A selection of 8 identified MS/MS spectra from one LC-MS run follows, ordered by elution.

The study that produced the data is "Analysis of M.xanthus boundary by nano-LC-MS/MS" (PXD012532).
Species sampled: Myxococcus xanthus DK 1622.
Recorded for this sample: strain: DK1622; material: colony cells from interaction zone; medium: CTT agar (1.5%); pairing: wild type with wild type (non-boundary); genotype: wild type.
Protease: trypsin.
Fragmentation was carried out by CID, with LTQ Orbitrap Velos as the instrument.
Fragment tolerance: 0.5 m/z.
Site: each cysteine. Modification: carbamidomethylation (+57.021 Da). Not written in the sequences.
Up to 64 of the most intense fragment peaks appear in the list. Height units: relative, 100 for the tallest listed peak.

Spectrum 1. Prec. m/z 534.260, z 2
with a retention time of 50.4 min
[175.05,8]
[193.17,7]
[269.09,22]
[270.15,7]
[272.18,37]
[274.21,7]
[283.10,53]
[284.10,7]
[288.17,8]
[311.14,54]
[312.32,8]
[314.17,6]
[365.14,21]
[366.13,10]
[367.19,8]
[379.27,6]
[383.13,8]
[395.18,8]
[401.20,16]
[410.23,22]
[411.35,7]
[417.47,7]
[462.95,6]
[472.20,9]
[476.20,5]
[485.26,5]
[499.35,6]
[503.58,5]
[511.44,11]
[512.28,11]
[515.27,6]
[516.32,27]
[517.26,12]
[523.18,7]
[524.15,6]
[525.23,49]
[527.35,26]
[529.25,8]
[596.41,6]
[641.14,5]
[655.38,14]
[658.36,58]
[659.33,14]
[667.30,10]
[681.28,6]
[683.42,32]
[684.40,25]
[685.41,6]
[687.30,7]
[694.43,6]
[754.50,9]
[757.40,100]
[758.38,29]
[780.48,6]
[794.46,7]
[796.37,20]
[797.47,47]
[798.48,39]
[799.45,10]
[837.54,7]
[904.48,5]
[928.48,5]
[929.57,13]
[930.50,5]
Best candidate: YFVEGAEPR [99%]
Ions assigned: y1+ 175.05 | y2+ 272.18 | y3+ 401.20 | y4+ 472.20 | y5+ 529.25 | y6+ 658.36 | y7+ 757.40 | y7++ 379.27 | y8+ 904.48 | b2+ 311.14 | b3+ 410.23 | b5+ 596.41 | b6+ 667.30 | b7+ 796.37 | y3-H2O+ 383.13 | a2+ 283.10 | precursor-H2O++ 525.23 | b3+ 13C 411.35 | y6+ 13C 659.33 | y7+ 13C 758.38

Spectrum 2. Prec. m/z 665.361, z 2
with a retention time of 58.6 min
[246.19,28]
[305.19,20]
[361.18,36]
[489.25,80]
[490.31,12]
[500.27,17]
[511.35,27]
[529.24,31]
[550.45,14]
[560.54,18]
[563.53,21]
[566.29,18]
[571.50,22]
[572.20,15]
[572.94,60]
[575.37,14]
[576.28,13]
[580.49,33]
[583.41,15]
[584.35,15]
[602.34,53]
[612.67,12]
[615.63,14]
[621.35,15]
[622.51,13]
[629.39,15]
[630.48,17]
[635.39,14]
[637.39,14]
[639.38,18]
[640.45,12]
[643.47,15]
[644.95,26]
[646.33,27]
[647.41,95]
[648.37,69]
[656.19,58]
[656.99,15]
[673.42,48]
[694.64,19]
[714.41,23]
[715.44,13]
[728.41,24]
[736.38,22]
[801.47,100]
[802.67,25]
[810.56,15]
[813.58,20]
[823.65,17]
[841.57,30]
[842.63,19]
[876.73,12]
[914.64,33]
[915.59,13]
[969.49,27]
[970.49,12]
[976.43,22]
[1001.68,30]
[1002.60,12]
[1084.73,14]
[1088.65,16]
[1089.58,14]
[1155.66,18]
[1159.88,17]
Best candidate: VAASSLQALQDAR [99%]
Ions assigned: y2+ 246.19 | y3+ 361.18 | y4+ 489.25 | y5+ 602.34 | y6+ 673.42 | y7+ 801.47 | y8+ 914.64 | y9+ 1001.68 | y10+ 1088.65 | y11++ 580.49 | b6+ 529.24 | b8+ 728.41 | b9+ 841.57 | b10+ 969.49 | b11+ 1084.73 | b12+ 1155.66 | b6-H2O+ 511.35 | b7-H2O+ 639.38 | a7+ 629.39 | precursor-H2O++ 656.19 | y4+ 13C 490.31 | b9+ 13C 842.63 | y8+ 13C 915.59 | b10+ 13C 970.49 | y9+ 13C 1002.60 | y10+ 13C 1089.58

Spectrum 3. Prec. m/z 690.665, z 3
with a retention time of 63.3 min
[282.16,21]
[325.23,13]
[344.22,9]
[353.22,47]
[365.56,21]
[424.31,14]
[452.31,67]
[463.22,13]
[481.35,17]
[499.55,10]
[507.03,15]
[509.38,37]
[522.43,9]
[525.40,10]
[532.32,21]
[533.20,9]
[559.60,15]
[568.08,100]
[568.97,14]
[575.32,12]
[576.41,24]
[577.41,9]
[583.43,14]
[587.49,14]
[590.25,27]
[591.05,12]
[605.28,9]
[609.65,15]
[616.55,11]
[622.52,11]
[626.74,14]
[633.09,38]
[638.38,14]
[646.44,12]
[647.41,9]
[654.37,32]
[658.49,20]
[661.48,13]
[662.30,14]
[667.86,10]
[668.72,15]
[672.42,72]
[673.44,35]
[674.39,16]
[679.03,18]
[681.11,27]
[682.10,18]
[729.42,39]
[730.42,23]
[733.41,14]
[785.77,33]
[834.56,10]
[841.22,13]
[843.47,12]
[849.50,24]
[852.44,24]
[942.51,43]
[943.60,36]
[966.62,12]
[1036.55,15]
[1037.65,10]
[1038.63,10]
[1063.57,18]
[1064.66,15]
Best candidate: VAMDAVANASQCPTPGDLPR [90%]
Ions assigned: y6+ 654.37 | y8+ 852.44 | b6+ 587.49 | b16++ 785.77 | b13++ or b7+ 658.49 | b17-H2O++ or y8-H2O+ 834.56 | b9+ or b17++ 843.47

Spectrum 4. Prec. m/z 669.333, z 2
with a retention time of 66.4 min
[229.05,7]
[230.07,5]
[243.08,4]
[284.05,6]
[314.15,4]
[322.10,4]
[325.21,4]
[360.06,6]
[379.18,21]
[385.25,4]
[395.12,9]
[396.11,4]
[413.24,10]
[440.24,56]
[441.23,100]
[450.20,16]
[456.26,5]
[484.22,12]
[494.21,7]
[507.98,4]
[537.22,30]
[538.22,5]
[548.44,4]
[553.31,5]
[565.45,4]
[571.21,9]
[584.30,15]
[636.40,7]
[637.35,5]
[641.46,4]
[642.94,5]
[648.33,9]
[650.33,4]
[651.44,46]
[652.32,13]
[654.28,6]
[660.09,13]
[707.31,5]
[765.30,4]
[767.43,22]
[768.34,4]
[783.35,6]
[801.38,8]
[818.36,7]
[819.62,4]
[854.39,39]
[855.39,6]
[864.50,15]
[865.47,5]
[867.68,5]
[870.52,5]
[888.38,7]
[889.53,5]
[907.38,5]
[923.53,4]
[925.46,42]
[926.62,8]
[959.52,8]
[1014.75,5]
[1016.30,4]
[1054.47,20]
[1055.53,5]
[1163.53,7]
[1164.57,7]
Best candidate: GLLEASTESAGFR [90%]
Ions assigned: y2+ 322.10 | y3+ 379.18 | y4+ 450.20 | y5+ 537.22 | y7+ 767.43 | y8+ 854.39 | y9+ 925.46 | y10+ 1054.47 | y11++ 584.30 | b3+ 284.05 | b4+ 413.24 | b5+ 484.22 | b6+ 571.21 | b8+ 801.38 | b9+ 888.38 | b10+ 959.52 | b12+ 1163.53 | y6-H2O+ 648.33 | y9-H2O+ 907.38 | b4-H2O+ 395.12 | b6-H2O+ 553.31 | b7-H2O+ 654.28 | b8-H2O+ 783.35 | a4+ 385.25 | a5+ 456.26 | precursor-H2O++ 660.09 | y5+ 13C 538.22 | y7+ 13C 768.34 | y8+ 13C 855.39 | b9+ 13C 889.53 | y9+ 13C 926.62 | y10+ 13C 1055.53

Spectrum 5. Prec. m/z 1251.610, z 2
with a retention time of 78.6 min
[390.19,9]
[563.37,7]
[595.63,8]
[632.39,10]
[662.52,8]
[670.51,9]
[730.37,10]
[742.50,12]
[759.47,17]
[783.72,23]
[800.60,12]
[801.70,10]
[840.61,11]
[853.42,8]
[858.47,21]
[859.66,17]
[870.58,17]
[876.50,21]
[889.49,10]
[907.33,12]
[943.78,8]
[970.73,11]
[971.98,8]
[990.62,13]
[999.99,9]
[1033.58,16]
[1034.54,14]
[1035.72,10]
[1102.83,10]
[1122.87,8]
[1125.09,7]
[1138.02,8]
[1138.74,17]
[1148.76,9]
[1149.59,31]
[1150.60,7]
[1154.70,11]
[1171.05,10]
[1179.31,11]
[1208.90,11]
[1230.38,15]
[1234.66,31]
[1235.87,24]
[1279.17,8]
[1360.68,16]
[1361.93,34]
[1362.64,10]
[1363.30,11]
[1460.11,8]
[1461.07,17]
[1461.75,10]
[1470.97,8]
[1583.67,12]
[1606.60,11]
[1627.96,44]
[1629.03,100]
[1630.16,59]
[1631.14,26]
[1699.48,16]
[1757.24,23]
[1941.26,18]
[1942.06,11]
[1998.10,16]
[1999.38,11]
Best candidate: VENYGPSGAPAVLVDYAHTDDALK [90%]
Ions assigned: y6+ 662.52 | y8+ 870.58 | y9+ 1033.58 | y10+ 1148.76 | y12+ 1360.68 | y15+ 1627.96 | y19++ 970.73 | y22++ 1138.02 | b5+ 563.37 | y8-NH3+ 853.42 | b7-NH3+ 730.37 | b9-NH3+ 858.47 | a6+ 632.39

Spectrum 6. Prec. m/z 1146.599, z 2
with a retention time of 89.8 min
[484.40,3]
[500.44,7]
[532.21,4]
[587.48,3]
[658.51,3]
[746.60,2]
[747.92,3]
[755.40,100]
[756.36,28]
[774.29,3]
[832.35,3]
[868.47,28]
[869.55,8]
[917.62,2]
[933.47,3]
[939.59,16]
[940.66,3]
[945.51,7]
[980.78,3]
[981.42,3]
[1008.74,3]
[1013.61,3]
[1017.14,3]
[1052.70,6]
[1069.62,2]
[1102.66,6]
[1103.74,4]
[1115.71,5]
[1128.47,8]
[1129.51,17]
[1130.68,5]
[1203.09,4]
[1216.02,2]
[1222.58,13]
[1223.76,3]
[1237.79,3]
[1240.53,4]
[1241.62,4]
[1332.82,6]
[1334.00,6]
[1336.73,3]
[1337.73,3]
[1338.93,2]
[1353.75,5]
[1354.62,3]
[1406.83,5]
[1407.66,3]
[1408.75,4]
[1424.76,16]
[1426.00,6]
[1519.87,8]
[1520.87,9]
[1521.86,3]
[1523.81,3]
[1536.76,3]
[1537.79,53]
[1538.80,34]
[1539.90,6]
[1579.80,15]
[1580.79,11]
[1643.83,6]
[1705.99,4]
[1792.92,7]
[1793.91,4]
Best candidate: VQGEWIGGQDGLLALPASPEVR [90%]
Ions assigned: y7+ 755.40 | y8+ 868.47 | y9+ 939.59 | y10+ 1052.70 | y16+ 1579.80 | b12+ 1240.53 | b13+ 1353.75 | b14+ 1424.76 | b15+ 1537.79 | b17+ 1705.99 | b18+ 1792.92 | b13-NH3+ 1336.73 | b14-H2O+ 1406.83 | b15-H2O+ 1519.87 | b15-NH3+ 1520.87 | b12-H2O+ or y12+ 1222.58 | y7+ 13C 756.36 | y8+ 13C 869.55 | y9+ 13C 940.66 | b13+ 13C 1354.62 | b15-NH3+ 13C 1521.86 | b15+ 13C 1538.80 | y16+ 13C 1580.79 | b18+ 13C 1793.91

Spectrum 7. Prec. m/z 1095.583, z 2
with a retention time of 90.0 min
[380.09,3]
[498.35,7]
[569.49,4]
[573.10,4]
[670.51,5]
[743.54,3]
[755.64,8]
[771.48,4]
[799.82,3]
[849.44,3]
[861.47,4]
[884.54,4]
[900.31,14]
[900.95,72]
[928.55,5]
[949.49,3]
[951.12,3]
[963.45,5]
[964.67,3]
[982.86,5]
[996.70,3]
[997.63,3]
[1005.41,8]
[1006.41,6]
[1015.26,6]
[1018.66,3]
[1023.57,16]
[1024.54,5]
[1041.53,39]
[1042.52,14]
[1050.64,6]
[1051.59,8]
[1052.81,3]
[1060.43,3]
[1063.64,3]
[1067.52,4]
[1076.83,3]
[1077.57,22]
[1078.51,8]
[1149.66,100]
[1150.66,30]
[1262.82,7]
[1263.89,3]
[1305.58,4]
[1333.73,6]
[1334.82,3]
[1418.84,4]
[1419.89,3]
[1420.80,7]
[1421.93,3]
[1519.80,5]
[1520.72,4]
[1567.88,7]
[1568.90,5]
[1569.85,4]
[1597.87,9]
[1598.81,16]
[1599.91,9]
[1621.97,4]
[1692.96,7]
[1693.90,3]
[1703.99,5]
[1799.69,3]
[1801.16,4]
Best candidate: STTTPPGQSALPPEAWAPLLR [99%]
Ions assigned: y4+ 498.35 | y5+ 569.49 | y6+ 755.64 | y10+ 1149.66 | y11+ 1262.82 | y12+ 1333.73 | y13+ 1420.80 | y17++ 900.95 | y18++ 951.12 | b10+ 928.55 | b11+ 1041.53 | b17+ 1692.96 | b11-H2O+ 1023.57 | b15-NH3+ 1418.84 | b11+ 13C 1042.52 | y10+ 13C 1150.66 | y11+ 13C 1263.89 | y12+ 13C 1334.82 | b15-NH3+ 13C 1419.89 | y13+ 13C 1421.93 | b17+ 13C 1693.90

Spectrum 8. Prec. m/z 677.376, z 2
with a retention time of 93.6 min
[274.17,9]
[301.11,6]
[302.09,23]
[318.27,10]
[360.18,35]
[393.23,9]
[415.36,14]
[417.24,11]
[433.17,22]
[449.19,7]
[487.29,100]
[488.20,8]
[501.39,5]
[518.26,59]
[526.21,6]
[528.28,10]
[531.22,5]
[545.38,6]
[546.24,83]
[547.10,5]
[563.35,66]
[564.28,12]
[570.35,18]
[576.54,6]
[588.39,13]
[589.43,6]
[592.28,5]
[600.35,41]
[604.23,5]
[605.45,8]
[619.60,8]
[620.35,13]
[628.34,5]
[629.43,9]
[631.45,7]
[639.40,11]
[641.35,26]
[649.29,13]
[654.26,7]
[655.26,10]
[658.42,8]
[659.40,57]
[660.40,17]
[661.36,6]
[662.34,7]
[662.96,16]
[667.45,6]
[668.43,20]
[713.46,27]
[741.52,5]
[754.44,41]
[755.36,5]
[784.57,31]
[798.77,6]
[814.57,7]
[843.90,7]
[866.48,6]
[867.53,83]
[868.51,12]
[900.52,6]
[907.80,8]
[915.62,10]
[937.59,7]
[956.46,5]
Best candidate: IDPLMALLPTNR [90%]
Ions assigned: y4+ 487.29 | y5+ 600.35 | y6+ 713.46 | y7+ 784.57 | y7++ 393.23 | y8+ 915.62 | y10++ 563.35 | b5+ 570.35 | b6+ 641.35 | b7+ 754.44 | b8+ 867.53 | precursor-H2O++ 668.43 | y4+ 13C 488.20 | b7+ 13C 755.36 | b8+ 13C 868.51